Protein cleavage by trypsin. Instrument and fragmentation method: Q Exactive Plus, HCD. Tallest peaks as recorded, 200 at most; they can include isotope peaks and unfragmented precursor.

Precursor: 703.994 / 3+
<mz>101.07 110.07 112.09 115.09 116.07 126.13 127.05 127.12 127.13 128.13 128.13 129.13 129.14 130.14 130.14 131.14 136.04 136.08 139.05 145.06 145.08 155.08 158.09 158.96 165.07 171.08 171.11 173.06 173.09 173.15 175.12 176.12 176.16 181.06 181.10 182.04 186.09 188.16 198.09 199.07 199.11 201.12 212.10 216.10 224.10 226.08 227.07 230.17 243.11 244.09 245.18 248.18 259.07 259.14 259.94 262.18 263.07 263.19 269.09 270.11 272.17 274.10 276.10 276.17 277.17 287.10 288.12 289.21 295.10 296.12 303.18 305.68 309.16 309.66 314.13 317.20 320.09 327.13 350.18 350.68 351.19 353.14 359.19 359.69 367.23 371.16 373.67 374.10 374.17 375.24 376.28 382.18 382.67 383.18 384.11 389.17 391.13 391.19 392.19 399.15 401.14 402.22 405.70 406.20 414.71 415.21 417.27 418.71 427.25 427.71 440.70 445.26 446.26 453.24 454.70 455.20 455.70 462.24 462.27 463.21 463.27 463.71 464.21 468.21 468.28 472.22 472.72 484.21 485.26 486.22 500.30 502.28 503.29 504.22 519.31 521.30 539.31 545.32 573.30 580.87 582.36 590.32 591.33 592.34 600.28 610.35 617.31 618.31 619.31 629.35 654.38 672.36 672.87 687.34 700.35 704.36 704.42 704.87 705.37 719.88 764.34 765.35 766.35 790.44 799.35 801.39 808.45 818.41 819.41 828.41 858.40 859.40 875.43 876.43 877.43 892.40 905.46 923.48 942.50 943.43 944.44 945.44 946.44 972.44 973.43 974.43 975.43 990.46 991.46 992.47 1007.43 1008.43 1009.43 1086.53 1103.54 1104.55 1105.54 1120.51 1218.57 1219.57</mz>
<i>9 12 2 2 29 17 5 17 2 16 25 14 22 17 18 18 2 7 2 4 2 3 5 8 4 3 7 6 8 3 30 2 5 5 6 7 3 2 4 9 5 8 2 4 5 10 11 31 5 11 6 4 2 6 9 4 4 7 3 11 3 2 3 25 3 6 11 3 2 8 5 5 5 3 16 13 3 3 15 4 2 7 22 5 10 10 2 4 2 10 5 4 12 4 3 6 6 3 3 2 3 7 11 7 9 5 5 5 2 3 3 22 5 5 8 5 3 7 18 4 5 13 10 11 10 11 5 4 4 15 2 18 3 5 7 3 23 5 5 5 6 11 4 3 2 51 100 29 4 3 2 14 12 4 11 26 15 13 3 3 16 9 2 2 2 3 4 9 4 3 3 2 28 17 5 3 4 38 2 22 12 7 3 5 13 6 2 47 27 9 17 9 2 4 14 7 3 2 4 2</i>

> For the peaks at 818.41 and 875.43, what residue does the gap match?
Delta = 57.02; match: glycine (G) (residue mass 57.02).

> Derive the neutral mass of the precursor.
The value is 2108.960 Da, the product of (m/z − 1.00728) and 3.

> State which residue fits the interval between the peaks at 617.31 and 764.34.
It works out to 147.03, which fits methionine (M) with oxidation (residue mass 147.04).

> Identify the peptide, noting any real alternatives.
[+229.1629]-SQGDM[+15.9949]QDLN[+0.9840]GNNQSVTR
Est. probability: 99%

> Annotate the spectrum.
101.07 (imm. Q) | 112.09 (imm. R-NH3) | 126.13 (reporter) | 127.12 (reporter) | 127.13 (reporter) | 128.13 (reporter) | 128.13 (reporter) | 129.13 (reporter) | 129.14 (reporter) | 130.14 (reporter) | 130.14 (reporter) | 131.14 (reporter) | 158.09 (y(1)-NH3) | 175.12 (y(1)) | 176.12 (y(1) iso1) | 230.17 (whole tag) | 259.14 (y(2)-NH3) | 276.17 (y(2)) | 277.17 (y(2) iso1) | 287.10 (internal N[+0.9840]GN) | 289.21 (a(1)) | 317.20 (b(1)) | 320.09 (internal GDM[+15.9949]) | 375.24 (y(3)) | 391.13 (internal DM[+15.9949]Q) | 401.14 (internal N[+0.9840]GNN) | 417.27 (a(2)) | 427.25 (b(2)-H2O) | 445.26 (b(2)) | 446.26 (b(2) iso1) | 462.27 (y(4)) | 463.27 (y(4) iso1) | 485.26 (b(3)-NH3) | 502.28 (b(3)) | 503.29 (b(3) iso1) | 573.30 (y(5)-NH3) | 590.32 (y(5)) | 591.33 (y(5) iso1) | 617.31 (b(4)) | 618.31 (b(4) iso1) | 619.31 (b(4) iso2) | 687.34 (y(6)-NH3) | 700.35 (b(5)-CH4SO) | 764.34 (b(5)) | 765.35 (b(5) iso1) | 766.35 (b(5) iso2) | 801.39 (y(7)-NH3) | 818.41 (y(7)) | 819.41 (y(7) iso1) | 828.41 (b(6)-CH4SO) | 858.40 (y(8)-NH3) | 859.40 (y(8)-NH3 iso1) | 875.43 (y(8)) | 876.43 (y(8) iso1) | 892.40 (b(6)) | 943.43 (b(7)-CH4SO) | 944.44 (b(7)-CH4SO iso1) | 945.44 (b(7)-CH4SO iso2) | 946.44 (b(7)-CH4SO iso3) | 972.44 (y(9)-H2O) | 973.43 (y(9)-NH3) | 974.43 (y(9)-NH3 iso1) | 975.43 (y(9)-NH3 iso2) | 990.46 (y(9)) | 991.46 (y(9) iso1) | 992.47 (y(9) iso2) | 1007.43 (b(7)) | 1008.43 (b(7) iso1) | 1009.43 (b(7) iso2) | 1086.53 (y(10)-NH3) | 1103.54 (y(10)) | 1104.55 (y(10) iso1) | 1105.54 (y(10) iso2) | 1120.51 (b(8)) | 1218.57 (y(11)) | 1219.57 (y(11) iso1)

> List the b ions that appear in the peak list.
b1, b2, b3, b4, b5, b6, b7 and b8.

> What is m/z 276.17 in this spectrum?
m/z 276.17 is due to y(2), that is, the last 2 residues (TR), charge 1+.